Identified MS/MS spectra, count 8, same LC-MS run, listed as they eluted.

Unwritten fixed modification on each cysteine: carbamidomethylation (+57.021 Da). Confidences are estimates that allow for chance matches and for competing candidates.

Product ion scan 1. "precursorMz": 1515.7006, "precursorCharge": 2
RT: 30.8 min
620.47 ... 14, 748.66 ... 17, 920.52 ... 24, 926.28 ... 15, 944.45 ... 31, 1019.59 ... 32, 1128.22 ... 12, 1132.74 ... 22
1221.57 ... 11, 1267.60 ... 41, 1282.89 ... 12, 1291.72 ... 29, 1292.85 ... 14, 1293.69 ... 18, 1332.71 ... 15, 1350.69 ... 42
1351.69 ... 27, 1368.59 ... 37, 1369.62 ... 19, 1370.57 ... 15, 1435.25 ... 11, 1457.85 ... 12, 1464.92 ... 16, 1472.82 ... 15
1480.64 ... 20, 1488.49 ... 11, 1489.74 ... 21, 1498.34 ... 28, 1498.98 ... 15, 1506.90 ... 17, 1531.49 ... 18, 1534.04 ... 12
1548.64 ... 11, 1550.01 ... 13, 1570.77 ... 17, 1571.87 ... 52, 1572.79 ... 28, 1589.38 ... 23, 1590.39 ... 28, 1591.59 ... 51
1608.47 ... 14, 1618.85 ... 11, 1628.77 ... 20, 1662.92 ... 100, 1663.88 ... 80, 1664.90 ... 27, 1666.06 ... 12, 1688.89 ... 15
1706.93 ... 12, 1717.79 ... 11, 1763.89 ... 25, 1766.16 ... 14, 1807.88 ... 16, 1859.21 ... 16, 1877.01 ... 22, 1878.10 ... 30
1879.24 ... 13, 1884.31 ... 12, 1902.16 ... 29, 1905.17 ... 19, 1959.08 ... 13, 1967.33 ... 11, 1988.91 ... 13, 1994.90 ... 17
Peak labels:
mz,ion
1662.92,y17
1663.88,y17 M+1
1267.60,b11
1368.59,b12
1019.59,y10
944.45,b8
1878.10,y19 M+1
1763.89,y18
920.52,y9
1877.01,y19
1369.62,b12 M+1
1994.90,b19-NH3
1506.90,parent-H2O^2
1807.88,b17-H2O
926.28,b8-H2O
620.47,y5
1548.64,b14-H2O
Candidate peptides:
1. EMAHDDNMPILTPTSTAADVTAGAPNSFR, probable
Elemental formula: C127H200N36O46S2; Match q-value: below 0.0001; Observed mass: 3029.387 Da

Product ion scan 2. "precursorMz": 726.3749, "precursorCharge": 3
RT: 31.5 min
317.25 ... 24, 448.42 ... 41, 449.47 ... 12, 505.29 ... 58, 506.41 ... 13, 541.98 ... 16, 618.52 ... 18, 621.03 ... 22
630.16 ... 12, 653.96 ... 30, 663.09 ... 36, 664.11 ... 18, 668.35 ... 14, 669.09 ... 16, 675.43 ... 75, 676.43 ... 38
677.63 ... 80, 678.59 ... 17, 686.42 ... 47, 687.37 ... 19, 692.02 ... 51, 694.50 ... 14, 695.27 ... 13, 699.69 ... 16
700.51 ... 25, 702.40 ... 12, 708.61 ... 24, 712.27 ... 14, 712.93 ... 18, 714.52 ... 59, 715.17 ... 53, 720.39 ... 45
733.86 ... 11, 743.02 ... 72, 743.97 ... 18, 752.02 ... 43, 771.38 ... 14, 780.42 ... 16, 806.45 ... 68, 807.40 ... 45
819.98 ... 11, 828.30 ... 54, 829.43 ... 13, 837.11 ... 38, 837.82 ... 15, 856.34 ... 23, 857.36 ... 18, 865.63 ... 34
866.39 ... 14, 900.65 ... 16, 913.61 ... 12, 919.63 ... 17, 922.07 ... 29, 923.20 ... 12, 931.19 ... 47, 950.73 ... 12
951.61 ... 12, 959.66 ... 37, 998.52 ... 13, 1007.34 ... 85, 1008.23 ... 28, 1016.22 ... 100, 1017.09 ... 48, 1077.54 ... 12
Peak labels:
mz,ion
1016.22,b21^2
675.43,y7
806.45,y8
505.29,y5
686.42,b14^2
931.19,b19^2
720.39,parent-H2O^3
807.40,y8 M+1
752.02,b15^2
448.42,y4
676.43,y7 M+1
837.11,b17^2
959.66,b20^2
865.63,b18^2
922.07,b19-H2O^2
317.25,y3
621.03,b13-H2O^2
618.52,y6
919.63,y9
541.98,b11-H2O^2
780.42,b16^2
506.41,y5 M+1
449.47,y4 M+1
1077.54,y11
630.16,b13^2
950.73,b20-H2O^2
Candidate peptides:
1. VTHMVSSLGTSGTIMGIGMGLK, probable
Elemental formula: C92H161N25O29S3; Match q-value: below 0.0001; Observed mass: 2176.103 Da

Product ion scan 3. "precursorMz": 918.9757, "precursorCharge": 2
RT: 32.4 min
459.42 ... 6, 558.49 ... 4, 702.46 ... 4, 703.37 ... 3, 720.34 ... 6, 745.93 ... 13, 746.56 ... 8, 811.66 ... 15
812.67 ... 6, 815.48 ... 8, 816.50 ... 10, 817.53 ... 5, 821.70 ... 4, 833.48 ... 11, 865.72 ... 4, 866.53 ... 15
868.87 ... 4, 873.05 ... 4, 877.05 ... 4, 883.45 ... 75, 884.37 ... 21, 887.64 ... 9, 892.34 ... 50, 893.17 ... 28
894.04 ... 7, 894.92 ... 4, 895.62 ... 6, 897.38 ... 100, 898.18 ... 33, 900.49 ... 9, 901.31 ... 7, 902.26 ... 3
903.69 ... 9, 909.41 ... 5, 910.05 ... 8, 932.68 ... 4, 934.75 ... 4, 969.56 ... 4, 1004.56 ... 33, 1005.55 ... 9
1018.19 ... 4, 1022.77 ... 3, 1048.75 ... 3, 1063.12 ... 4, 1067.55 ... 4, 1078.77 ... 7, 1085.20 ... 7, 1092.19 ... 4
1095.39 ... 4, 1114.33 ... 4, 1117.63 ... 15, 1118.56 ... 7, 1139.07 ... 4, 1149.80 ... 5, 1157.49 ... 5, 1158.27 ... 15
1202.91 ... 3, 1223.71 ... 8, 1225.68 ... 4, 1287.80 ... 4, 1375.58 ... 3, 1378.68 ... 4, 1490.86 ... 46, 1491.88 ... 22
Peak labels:
mz,ion
1490.86,y13
1004.56,y9
1491.88,y13 M+1
811.66,y14^2
1117.63,y10
745.93,y13^2
833.48,b7
816.50,y7
900.49,y8-NH3
1005.55,y9 M+1
815.48,b7-H2O
910.05,parent-H2O^2
1118.56,y10 M+1
720.34,b6
817.53,y7 M+1
1378.68,b12
702.46,b6-H2O
558.49,y5
Candidate peptides:
1. NTMPYLISTEEVALQK, probable
Elemental formula: C81H133N19O27S; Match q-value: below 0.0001; Observed mass: 1835.937 Da

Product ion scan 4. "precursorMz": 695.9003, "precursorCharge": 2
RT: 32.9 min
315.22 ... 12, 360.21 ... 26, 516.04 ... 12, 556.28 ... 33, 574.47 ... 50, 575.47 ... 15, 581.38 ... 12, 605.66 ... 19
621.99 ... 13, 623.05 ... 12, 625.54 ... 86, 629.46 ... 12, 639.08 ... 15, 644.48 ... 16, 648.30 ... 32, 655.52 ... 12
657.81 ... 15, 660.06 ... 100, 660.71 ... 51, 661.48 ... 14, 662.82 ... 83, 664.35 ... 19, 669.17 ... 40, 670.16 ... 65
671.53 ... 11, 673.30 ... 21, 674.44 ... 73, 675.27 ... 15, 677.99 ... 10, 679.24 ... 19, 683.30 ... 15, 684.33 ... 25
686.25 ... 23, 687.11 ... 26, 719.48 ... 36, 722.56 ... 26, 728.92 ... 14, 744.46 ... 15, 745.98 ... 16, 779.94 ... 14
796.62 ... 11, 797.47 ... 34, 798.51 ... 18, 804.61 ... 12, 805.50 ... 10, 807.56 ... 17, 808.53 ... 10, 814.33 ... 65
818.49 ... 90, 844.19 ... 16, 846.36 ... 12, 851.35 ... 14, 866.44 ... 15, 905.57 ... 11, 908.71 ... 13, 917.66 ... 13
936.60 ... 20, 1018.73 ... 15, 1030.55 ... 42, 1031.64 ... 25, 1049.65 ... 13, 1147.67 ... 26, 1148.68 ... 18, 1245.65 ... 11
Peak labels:
mz,ion
574.47,b10^2
556.28,a5
1147.67,b10
687.11,parent-H2O^2
936.60,y8
807.56,y7
1049.65,y9
581.38,y5
315.22,y3
808.53,y7 M+1
Candidate peptides:
1. IEVLELLEHAPK, probable
Elemental formula: C64H107N15O19; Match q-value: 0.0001; Observed mass: 1389.786 Da

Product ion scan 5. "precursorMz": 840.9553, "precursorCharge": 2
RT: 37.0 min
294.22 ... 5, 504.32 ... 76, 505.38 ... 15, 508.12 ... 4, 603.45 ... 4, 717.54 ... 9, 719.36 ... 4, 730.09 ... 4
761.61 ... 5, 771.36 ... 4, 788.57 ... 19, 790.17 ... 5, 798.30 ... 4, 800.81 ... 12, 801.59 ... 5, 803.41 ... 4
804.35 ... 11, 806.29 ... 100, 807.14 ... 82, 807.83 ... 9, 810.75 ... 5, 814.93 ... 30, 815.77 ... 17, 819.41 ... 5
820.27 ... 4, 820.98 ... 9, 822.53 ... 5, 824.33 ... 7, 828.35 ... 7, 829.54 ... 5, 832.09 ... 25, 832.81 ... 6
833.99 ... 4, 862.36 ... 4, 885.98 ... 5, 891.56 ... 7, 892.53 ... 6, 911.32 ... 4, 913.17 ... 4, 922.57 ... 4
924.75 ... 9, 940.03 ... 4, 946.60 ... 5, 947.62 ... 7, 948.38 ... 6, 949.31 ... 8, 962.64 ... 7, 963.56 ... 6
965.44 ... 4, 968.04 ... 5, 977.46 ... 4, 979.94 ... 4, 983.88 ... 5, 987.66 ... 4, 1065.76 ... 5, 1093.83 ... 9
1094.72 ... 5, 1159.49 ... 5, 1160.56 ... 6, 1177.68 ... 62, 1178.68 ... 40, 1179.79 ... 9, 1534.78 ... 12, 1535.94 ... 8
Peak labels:
mz,ion
504.32,y4
1177.68,b11
1178.68,b11 M+1
832.09,parent-H2O^2
505.38,y4 M+1
1534.78,b14
804.35,y7
717.54,y6
1093.83,y10
1535.94,b14 M+1
891.56,y8
962.64,y9
1160.56,b11-NH3
946.60,b9-H2O
294.22,y2
1094.72,y10 M+1
719.36,b6
603.45,y5
Candidate peptides:
1. LVDFIMASSNVPIFK, confident
Elemental formula: C79H125N17O21S; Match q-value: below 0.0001; Observed mass: 1679.896 Da

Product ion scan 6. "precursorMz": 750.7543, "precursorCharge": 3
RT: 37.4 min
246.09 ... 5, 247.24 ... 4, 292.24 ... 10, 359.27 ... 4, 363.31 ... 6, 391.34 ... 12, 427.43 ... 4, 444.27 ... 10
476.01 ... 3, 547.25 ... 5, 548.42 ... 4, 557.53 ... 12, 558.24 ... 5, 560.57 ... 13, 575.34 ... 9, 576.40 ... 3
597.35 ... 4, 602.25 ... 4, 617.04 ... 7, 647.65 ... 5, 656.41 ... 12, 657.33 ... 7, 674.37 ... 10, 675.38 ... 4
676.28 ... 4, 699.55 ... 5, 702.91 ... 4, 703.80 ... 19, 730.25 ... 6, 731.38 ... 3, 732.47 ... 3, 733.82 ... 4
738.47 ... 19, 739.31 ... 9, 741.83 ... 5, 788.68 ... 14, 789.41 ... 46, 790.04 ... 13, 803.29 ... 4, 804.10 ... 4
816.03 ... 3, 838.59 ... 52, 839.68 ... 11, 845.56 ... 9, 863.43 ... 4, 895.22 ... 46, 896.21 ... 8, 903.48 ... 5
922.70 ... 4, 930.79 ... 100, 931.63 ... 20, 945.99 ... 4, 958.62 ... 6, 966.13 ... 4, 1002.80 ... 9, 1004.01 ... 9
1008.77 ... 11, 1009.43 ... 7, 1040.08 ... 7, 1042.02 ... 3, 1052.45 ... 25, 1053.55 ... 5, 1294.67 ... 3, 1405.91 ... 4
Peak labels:
mz,ion
930.79,y18^2
838.59,y16^2
895.22,y17^2
789.41,y15^2
1052.45,b21^2
738.47,y14^2
560.57,y11^2
391.34,b4
656.41,b7-H2O
557.53,b11-H2O^2 or b6-H2O
1008.77,y20^2
444.27,b5-H2O or y13-H2O^3
292.24,b3
674.37,b7 or y13^2
575.34,b6
617.04,y12^2
903.48,b9
576.40,b6 M+1
Candidate peptides:
1. SFGVALVTQDIPGVAVIIGEHK, confident
Elemental formula: C103H168N26O30; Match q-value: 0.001; Observed mass: 2249.241 Da

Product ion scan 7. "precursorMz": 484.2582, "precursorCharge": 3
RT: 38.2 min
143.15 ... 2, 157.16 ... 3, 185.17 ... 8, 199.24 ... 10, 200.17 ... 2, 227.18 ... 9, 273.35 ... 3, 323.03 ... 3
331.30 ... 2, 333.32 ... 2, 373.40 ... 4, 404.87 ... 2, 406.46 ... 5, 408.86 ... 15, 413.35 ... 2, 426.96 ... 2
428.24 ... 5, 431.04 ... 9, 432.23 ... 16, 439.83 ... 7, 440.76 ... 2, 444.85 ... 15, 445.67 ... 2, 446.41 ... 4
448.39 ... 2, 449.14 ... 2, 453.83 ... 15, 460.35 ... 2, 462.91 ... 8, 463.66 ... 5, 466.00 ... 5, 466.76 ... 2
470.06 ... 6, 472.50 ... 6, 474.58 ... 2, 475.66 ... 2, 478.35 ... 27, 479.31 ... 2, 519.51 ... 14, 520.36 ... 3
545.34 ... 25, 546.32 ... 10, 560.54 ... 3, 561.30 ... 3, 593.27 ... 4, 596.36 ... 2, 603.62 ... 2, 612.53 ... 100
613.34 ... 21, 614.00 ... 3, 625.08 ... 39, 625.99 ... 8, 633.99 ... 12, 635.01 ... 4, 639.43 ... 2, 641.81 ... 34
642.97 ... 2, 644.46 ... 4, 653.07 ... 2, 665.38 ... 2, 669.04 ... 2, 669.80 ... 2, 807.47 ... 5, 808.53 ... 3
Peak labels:
mz,ion
625.08,y12-H2O^2
478.35,parent-H2O^3
545.34,y5
432.23,a5
444.85,b9-H2O^2
453.83,b9^2
633.99,y12^2
546.32,y5 M+1
431.04,y8^2
185.17,b2
428.24,y4-H2O
807.47,b8
373.40,y7^2
644.46,y6
446.41,y4
808.53,b8 M+1
460.35,b5
331.30,y3
Candidate peptides:
1. ALGAFMDTVVDALK, confident
Elemental formula: C65H107N15O20S; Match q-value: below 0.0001; Observed mass: 1449.753 Da

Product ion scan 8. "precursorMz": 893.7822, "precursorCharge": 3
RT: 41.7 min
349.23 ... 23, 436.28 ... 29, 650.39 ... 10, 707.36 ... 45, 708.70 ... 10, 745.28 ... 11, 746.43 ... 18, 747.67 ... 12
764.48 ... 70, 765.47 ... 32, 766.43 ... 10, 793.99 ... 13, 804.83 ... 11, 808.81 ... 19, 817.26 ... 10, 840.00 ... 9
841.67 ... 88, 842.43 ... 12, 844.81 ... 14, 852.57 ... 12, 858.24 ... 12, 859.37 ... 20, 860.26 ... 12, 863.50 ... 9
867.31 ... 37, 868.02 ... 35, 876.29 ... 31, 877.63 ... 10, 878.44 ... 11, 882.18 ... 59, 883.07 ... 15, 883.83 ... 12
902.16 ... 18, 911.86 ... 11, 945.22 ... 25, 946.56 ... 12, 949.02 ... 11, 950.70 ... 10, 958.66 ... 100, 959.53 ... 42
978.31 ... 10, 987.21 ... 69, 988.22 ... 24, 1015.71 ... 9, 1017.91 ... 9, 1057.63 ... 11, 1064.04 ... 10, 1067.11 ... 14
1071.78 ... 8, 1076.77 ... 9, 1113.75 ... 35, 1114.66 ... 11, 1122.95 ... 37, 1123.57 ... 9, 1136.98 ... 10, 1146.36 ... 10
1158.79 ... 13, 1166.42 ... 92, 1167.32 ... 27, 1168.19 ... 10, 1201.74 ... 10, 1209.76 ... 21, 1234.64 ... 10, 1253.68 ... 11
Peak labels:
mz,ion
958.66,b18^2
1166.42,b23^2
764.48,y8
987.21,b19^2
707.36,y7
1122.95,b22^2
1113.75,b22-H2O^2
765.47,y8 M+1
436.28,y4
349.23,y3
1209.76,b24^2
859.37,y17^2 or y9-H2O
808.81,b15^2
902.16,b17^2
650.39,y6
877.63,y9
817.26,b8-NH3
1015.71,b20^2
Candidate peptides:
1. GMASPENFKLLEDLADALGGTISSSR, probable
Elemental formula: C114H187N31O41S; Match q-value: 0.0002; Observed mass: 2678.325 Da

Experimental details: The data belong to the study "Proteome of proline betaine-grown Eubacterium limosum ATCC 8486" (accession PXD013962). The sample under study is from Eubacterium limosum. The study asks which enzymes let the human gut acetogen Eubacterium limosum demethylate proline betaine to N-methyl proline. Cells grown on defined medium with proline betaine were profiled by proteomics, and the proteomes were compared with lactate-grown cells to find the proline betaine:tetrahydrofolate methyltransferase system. Experimental condition: strain: ATCC 8486; material: cells; medium: defined medium with 50 mM proline betaine; treatment: growth substrate proline betaine. enzyme=trypsin. Instrument: Orbitrap Fusion. Fragment masses are of low resolution, good to about 0.5 m/z.